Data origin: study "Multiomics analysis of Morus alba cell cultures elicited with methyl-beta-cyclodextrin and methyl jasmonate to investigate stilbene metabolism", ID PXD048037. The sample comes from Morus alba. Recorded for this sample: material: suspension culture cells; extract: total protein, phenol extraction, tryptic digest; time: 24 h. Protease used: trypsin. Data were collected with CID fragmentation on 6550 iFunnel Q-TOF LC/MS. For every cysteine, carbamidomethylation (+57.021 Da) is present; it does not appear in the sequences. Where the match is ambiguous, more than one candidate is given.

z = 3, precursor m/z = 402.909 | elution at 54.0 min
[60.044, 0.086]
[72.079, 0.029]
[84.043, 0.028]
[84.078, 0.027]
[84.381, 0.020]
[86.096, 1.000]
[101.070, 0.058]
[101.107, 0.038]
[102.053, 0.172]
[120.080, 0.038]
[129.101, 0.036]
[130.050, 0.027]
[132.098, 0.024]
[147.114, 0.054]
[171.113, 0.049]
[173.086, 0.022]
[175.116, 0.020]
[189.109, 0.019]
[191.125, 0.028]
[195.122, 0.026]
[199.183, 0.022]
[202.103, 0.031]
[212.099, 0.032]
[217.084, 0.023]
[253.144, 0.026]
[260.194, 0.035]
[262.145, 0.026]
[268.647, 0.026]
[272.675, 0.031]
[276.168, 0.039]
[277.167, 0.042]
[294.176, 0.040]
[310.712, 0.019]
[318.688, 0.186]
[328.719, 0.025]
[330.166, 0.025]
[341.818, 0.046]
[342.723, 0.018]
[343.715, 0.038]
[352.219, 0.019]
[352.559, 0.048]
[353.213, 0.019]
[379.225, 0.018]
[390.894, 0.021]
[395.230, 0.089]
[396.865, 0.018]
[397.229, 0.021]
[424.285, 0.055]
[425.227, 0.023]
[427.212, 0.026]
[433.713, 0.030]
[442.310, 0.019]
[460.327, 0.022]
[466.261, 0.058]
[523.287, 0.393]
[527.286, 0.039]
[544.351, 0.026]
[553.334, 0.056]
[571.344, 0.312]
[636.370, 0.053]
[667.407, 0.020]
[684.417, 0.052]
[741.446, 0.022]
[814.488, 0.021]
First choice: KLLSELGATFK
Certainty: almost certain, 99%
Formula: C56H95N13O16
Calculated mass: 1205.7020 Da
Intensity explained: 77%
Precursor neutral mass: 1205.705 Da
Residues the ladder does not order: K1-S4
What each peak is: 86.096 Imm-L/I | 523.287 y5 | 571.344 b5 | 318.688 y6^2+ | 102.053 Imm-E | 395.230 y3 | 60.044 Imm-S | 466.261 y4 | 553.334 b5-18 | 424.285 b4-18 | 147.114 y1 | 636.370 y6 | 684.417 b6 | 171.113 int. LG | 277.167 b5-18^2+ | 294.176 y2 | 276.168 y2-18 | 101.107 a1 | 120.080 Imm-F | 129.101 y1-18 | 84.043 Imm-E-18 | 253.144 y5-18^2+ | 262.145 y5^2+ | 330.166 int. LSE | 741.446 b7 | 397.229 prec-17^3+ | 667.407 b6-17 | 442.310 b4 | 189.109 y3-18^2+ | 342.723 b6^2+